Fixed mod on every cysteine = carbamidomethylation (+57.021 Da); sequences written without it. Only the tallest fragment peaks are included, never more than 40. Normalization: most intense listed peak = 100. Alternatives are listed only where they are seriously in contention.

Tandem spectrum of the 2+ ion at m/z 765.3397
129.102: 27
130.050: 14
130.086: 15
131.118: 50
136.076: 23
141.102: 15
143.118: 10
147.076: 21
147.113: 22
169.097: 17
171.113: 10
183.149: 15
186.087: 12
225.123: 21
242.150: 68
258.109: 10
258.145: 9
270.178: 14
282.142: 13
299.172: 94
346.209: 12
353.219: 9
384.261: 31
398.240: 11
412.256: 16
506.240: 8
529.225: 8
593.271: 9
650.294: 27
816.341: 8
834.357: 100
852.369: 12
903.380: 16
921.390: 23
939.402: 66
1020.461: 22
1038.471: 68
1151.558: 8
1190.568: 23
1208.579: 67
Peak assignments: 147.113 [y1 +K], 506.240 [b4], 593.271 [b5 +S], 129.102 [y1-H2O], 130.086 [y1-NH3], 136.076 [Imm-Y]
Putative peptide: [Acetyl]-RYSGSDSDSISEGK
P(correct): 35%
Other candidates: another sequence or form (65%)

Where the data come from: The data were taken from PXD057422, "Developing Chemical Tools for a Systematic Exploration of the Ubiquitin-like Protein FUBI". organism=Homo sapiens. Experimental condition: strain: HEK293T; material: cell lysate pulldown; extract: neutravidin affinity pulldown. The digesting enzyme was trypsin. Instrument of acquisition: Orbitrap Exploris 480. Fragments with a clear isotope pattern were recalculated as singly charged ions.